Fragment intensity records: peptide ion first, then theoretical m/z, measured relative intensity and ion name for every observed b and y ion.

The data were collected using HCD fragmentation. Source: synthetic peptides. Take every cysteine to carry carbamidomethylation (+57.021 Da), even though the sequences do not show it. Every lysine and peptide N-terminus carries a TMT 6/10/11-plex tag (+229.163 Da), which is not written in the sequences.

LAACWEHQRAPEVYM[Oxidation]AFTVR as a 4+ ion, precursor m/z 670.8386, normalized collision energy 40
<peaks>
175.119 (470) (y1)
274.187 (80) (y2)
343.254 (270) (b1)
375.235 (190) (y3)
414.291 (350) (b2)
461.238 (230) (b9+++)
484.917 (100) (b10+++)
485.328 (430) (b3)
517.268 (70) (b11+++)
522.303 (370) (y4)
549.274 (50) (b7++)
560.282 (270) (b12+++)
593.341 (689) (y5)
613.303 (50) (b8++)
645.359 (509) (b4)
691.353 (240) (b9++)
720.350 (40) (b16+++)
726.872 (130) (b10++)
740.376 (90) (y6)
775.398 (60) (b11++)
792.404 (50) (y13++)
831.438 (290) (b5)
839.920 (999) (b12++)
889.454 (280) (b13++)
903.439 (80) (y7)
960.481 (270) (b6)
970.986 (80) (b14++)
1097.540 (30) (b7)
</peaks>

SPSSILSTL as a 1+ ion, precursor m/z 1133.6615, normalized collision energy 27
<peaks>
317.202 (380) (b1)
501.287 (130) (b3)
588.319 (300) (b4)
701.403 (829) (b5)
814.487 (999) (b6)
817.467 (430) (y8)
901.519 (609) (b7)
1002.567 (440) (b8)
</peaks>

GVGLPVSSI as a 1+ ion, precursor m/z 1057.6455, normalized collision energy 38
<peaks>
219.134 (20) (y2)
287.192 (230) (b1)
306.166 (30) (y3)
386.260 (290) (b2)
443.282 (999) (b3)
502.287 (60) (y5)
556.366 (609) (b4)
653.418 (80) (b5)
752.487 (80) (b6)
839.519 (50) (b7)
926.551 (20) (b8)
</peaks>

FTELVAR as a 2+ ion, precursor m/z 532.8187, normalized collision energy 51
<peaks>
175.119 (809) (y1)
246.156 (130) (y2)
345.224 (50) (y3)
377.239 (310) (b1)
458.309 (150) (y4)
478.286 (350) (b2)
587.351 (40) (y5)
607.329 (999) (b3)
688.399 (40) (y6)
720.413 (160) (b4)
819.481 (10) (b5)
</peaks>

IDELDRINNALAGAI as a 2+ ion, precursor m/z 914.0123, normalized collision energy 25
<peaks>
748.917 (500) (b11++)
784.436 (749) (b12++)
812.946 (500) (b13++)
848.465 (999) (b14++)
</peaks>

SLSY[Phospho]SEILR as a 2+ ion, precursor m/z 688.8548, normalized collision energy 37
<peaks>
175.119 (999) (y1)
288.203 (240) (y2)
317.202 (340) (b1)
401.287 (300) (y3)
430.286 (220) (b2)
517.318 (130) (b3)
530.330 (30) (y4)
617.362 (70) (y5)
760.348 (100) (b4)
847.380 (110) (b5)
860.391 (30) (y6)
947.423 (110) (y7)
976.423 (440) (b6)
1060.507 (80) (y8)
1089.507 (160) (b7)
1202.591 (150) (b8)
</peaks>

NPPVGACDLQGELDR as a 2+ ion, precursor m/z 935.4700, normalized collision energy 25
<peaks>
175.119 (230) (y1)
344.213 (779) (b1)
403.230 (50) (y3)
441.266 (60) (b2)
589.294 (30) (y5)
637.387 (80) (b4)
694.409 (20) (b5)
715.341 (20) (y13++)
717.353 (20) (y6)
763.867 (999) (y14++)
765.446 (30) (b6)
830.437 (280) (y7)
925.476 (10) (b7)
1040.503 (240) (b8)
1105.494 (20) (y9)
1153.587 (20) (b9)
1176.531 (20) (y10)
1233.553 (80) (y11)
1281.646 (40) (b10)
1332.621 (10) (y12)
1429.674 (60) (y13)
1467.710 (40) (b12)
1526.727 (440) (y14)
1695.821 (100) (b14)
</peaks>

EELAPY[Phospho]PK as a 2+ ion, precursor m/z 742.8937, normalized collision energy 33
<peaks>
359.213 (130) (b1)
376.276 (130) (y1)
407.209 (40) (y4++)
442.728 (20) (y5++)
473.328 (370) (y2)
488.255 (290) (b2)
601.339 (440) (b3)
672.377 (999) (b4)
716.358 (80) (y3)
769.429 (30) (b5)
813.411 (879) (y4)
884.448 (230) (y5)
997.532 (60) (y6)
1012.459 (70) (b6)
1126.575 (20) (y7)
</peaks>

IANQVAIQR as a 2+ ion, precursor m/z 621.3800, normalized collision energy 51
<peaks>
175.119 (999) (y1)
303.178 (120) (y2)
343.254 (729) (b1)
414.291 (589) (b2)
416.262 (70) (y3)
487.299 (120) (y4)
528.334 (709) (b3)
586.367 (70) (y5)
656.393 (829) (b4)
714.426 (20) (y6)
755.461 (170) (b5)
826.498 (50) (b6)
828.469 (20) (y7)
899.506 (50) (y8)
</peaks>

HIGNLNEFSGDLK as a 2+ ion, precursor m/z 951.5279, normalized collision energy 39
<peaks>
367.229 (999) (b1)
376.276 (420) (y1)
480.313 (340) (b2)
489.360 (699) (y2)
537.335 (110) (b3)
604.387 (60) (y3)
651.378 (240) (b4)
661.408 (120) (y4)
748.440 (210) (y5)
764.462 (110) (b5)
878.505 (130) (b6)
895.509 (180) (y6)
1007.547 (130) (b7)
1024.551 (80) (y7)
1138.594 (100) (y8)
1251.678 (70) (y9)
1413.696 (110) (b11)
1422.743 (180) (y11)
1526.780 (40) (b12)
1535.827 (80) (y12)
</peaks>

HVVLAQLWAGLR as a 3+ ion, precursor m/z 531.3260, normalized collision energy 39
<peaks>
175.119 (250) (y1)
184.118 (20) (b1++)
233.652 (130) (b2++)
283.187 (380) (b3++)
288.203 (20) (y2)
339.729 (509) (b4++)
345.224 (190) (y3)
367.229 (649) (b1)
375.247 (200) (b5++)
416.262 (539) (y4)
439.276 (130) (b6++)
466.298 (979) (b2)
495.819 (30) (b7++)
565.366 (999) (b3)
588.858 (20) (b8++)
602.341 (949) (y5)
678.450 (370) (b4)
715.425 (509) (y6)
749.487 (300) (b5)
843.484 (260) (y7)
877.546 (190) (b6)
914.521 (210) (y8)
990.630 (30) (b7)
1027.605 (80) (y9)
</peaks>

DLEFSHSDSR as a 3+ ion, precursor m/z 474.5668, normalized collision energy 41
<peaks>
175.119 (130) (y1)
262.151 (999) (y2)
301.138 (90) (y5++)
344.654 (10) (y6++)
345.197 (450) (b1)
377.178 (60) (y3)
458.281 (390) (b2)
464.210 (270) (y4)
587.324 (799) (b3)
601.269 (110) (y5)
688.301 (90) (y6)
734.392 (160) (b4)
821.424 (80) (b5)
835.369 (40) (y7)
</peaks>

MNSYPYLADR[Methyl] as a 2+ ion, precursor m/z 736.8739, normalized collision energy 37
<peaks>
189.135 (999) (y1)
304.162 (30) (y2)
361.211 (190) (b1)
375.199 (70) (y3)
475.254 (150) (b2)
488.283 (30) (y4)
562.286 (300) (b3)
651.346 (20) (y5)
725.349 (410) (b4)
748.399 (180) (y6)
822.402 (20) (b5)
911.462 (40) (y7)
985.465 (130) (b6)
998.494 (50) (y8)
1098.549 (40) (b7)
1112.537 (80) (y9)
1169.586 (10) (b8)
1284.613 (40) (b9)
</peaks>

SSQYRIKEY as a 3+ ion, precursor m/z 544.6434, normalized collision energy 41
<peaks>
182.081 (116) (y1)
317.202 (188) (b1)
404.234 (333) (b2)
426.232 (159) (b5++)
469.287 (43) (y5++)
532.293 (999) (b3)
550.819 (43) (y6++)
614.848 (43) (y7++)
658.364 (261) (y8++)
668.382 (652) (y3)
695.356 (304) (b4)
781.466 (405) (y4)
964.541 (116) (b6)
</peaks>